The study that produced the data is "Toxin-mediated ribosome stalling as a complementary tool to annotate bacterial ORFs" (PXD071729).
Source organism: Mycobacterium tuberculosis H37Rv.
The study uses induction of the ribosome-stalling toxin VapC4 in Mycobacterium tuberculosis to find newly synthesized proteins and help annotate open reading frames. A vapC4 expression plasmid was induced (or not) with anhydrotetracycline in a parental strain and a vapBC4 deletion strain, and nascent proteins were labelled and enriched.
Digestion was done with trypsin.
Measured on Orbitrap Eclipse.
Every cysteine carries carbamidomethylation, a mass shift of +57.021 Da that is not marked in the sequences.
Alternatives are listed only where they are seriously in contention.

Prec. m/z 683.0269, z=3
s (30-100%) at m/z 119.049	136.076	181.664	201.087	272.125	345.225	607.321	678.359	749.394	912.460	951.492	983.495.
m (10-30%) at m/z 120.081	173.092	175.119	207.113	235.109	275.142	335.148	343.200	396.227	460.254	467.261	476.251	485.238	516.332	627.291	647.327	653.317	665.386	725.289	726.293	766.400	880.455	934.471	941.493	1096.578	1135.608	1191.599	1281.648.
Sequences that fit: {"AEAVNPALNALAYAAFDVAR": "high"}
Modifications: none
Elemental formula: C92H143N25O28
Theoretical neutral mass: 2046.0534 Da
Mass error: +2.7 ppm
Share of listed intensity explained: 78%
Bonds covered: 14 of 19
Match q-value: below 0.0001
Source protein: Putative amidase AmiC (amiC, P9WQ95)
Species: Mycobacterium tuberculosis
Precursor neutral mass: 2046.059 Da
Fragment ions: 120.08 is immonium F, 136.08 is immonium Y, 173.09 is a2, 175.12 is y1, 201.09 is b2, 207.11 is int(AY-CO), 235.11 is int(AY), 272.13 is b3, 345.23 is y3, 396.23 is int(NPAL), 460.25 is y4, 467.26 is int(PALNA), 485.24 is b5, 607.32 is y5, 678.36 is y6, 749.39 is y7, 880.46 is b9, 912.46 is y8, 934.47 is b10-NH3, 951.49 is b10, 983.50 is y9, 1096.58 is y10, 1135.61 is b12, 1281.65 is y12